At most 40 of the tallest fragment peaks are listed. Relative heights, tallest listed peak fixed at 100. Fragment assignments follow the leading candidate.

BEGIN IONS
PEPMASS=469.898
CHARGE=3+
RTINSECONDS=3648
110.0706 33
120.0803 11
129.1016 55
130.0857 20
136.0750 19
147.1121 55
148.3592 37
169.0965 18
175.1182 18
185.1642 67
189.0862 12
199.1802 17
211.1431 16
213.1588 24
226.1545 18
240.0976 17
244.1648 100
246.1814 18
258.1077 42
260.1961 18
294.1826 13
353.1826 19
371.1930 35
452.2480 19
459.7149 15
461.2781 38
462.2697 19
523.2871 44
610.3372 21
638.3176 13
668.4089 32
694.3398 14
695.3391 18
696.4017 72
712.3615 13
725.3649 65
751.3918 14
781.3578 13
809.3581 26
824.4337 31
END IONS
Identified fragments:
  147.1121 y1
  294.1826 y2
  462.2697 y4
  809.3581 b7
  129.1016 y1-H2O
  130.0857 y1-NH3
  638.3176 y11-NH3++
  781.3578 a7
  110.0706 imm H
  120.0803 imm F
  136.0750 imm Y
Best candidate: DYRPGGYHPAFK (fairly confident)
Molecular formula: C66H90N18O17
Theoretical neutral mass: 1406.6731 Da
Intensity explained: 24%
Bonds covered: 4 of 11
Measured neutral mass: 1406.672 Da

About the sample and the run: Recorded for this sample: organism: Saccharomyces cerevisiae. Digested with trypsin. Fragmentation | HCD.